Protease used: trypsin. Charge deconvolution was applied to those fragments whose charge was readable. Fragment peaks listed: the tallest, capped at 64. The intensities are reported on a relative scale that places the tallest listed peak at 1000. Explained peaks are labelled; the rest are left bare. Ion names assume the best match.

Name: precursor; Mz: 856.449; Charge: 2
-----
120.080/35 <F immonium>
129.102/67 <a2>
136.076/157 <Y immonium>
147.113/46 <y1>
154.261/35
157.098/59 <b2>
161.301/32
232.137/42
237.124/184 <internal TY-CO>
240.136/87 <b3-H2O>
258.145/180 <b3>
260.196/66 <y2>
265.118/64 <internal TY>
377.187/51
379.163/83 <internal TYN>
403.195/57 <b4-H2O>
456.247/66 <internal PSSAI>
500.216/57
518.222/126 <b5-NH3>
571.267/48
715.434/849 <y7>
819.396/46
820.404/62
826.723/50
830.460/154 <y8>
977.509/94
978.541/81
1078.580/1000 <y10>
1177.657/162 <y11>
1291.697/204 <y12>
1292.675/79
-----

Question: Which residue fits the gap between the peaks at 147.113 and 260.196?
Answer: Gap of 113.083 observed, consistent with residue mass 113.084 for leucine or isoleucine (L/I).

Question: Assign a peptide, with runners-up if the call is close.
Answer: GVTYNVTFDPSSAIIK [99%]

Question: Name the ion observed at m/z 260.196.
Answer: The ion at m/z 260.196 is y2, corresponding to the last 2 residues (IK), charge 1+.

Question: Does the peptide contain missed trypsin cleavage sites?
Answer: Missed cleavages: none.

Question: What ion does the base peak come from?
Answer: The ion observed at m/z 1078.580 is y10. It represents the last 10 residues (TFDPSSAIIK), charge 1+.